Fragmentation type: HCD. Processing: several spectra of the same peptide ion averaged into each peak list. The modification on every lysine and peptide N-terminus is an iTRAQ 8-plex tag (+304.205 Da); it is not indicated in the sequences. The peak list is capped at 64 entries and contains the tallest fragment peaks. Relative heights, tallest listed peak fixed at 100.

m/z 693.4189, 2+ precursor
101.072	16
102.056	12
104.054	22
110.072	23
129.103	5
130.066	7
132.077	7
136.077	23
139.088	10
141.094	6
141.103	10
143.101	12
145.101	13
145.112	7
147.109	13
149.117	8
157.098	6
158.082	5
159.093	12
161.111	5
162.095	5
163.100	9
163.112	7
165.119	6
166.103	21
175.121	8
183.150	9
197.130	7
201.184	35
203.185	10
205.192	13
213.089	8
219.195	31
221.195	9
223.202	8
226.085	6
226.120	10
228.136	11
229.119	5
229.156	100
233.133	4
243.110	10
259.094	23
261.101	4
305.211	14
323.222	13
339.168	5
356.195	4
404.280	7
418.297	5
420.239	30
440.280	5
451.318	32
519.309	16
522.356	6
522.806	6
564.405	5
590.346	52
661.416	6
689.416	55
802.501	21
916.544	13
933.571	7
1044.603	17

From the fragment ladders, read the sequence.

The precursor has m/z 693.4189 and charge 2+, which gives a neutral mass of 1384.823 Da.

b ladder (N-terminus first), start = proton (1.007):
b1 420.239: +419.232 = D with the terminal +304.21
b2 519.309: +99.070 = V
b3 590.346: +71.037 = A
b4 689.416: +99.070 = V
b5 802.501: +113.085 = L/I
b6 916.544: +114.043 = N
b7 1044.603: +128.059 = Q
From the last b ion to the whole peptide (MH+ - H2O): 323.22 = residues not identified by this step

Result: DVAVLNQ[gap 323.22], incomplete where a mass is shown. Any L could be I.

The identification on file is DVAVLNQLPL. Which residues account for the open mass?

- LPL: calculated 323.221, observed 323.22
The whole peptide comes to 1384.823 Da, against 1384.823 measured.

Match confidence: confident
Fragment ions: 229.156 (y2+), 689.416 (b4+), 590.346 (b3+), 420.239 (b1+), 802.501 (b5+), 1044.603 (b7+), 519.309 (b2+), 101.072 (immonium Q), 305.211 (intact tag), 916.544 (b6+), 661.416 (a4+), 356.195 (int(LNQ))